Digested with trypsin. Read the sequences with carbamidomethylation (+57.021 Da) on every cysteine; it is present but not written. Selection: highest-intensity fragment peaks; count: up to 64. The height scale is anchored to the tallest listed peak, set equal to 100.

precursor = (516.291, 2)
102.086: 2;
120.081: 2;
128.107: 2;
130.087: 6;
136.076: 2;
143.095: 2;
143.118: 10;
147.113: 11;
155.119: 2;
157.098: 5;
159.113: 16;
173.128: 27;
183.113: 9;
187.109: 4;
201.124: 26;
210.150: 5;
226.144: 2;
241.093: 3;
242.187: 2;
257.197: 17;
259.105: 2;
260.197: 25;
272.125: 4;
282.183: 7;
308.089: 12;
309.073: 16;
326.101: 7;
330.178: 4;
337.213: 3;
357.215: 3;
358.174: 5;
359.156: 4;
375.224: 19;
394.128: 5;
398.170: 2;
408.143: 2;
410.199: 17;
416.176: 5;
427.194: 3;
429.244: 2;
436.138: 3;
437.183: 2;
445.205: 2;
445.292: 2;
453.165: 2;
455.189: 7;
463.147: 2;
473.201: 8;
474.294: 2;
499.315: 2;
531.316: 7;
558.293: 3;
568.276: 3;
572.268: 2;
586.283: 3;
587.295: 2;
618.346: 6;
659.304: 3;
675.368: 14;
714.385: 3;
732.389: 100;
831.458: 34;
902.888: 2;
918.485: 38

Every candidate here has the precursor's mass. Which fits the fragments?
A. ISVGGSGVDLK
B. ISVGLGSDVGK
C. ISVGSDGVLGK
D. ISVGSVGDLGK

A (ISVGGSGVDLK).

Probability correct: 0.99
Matched peaks: 732.389 is y8, 918.485 is y10, 831.458 is y9, 173.128 is a2, 201.124 is b2, 260.197 is y2, 375.224 is y3, 159.113 is internal SV-CO, 675.368 is y7, 147.113 is y1, 183.113 is b2-H2O, 531.316 is y5, 282.183 is b3-H2O, 130.087 is y1-NH3, 618.346 is y6, 157.098 is internal VG, 272.125 is internal GVD, 187.109 is internal SV, 359.156 is internal SGVD, 714.385 is y8-H2O, 357.215 is b4, 558.293 is b7, 242.187 is y2-H2O, 474.294 is y4, 259.105 is internal GGSG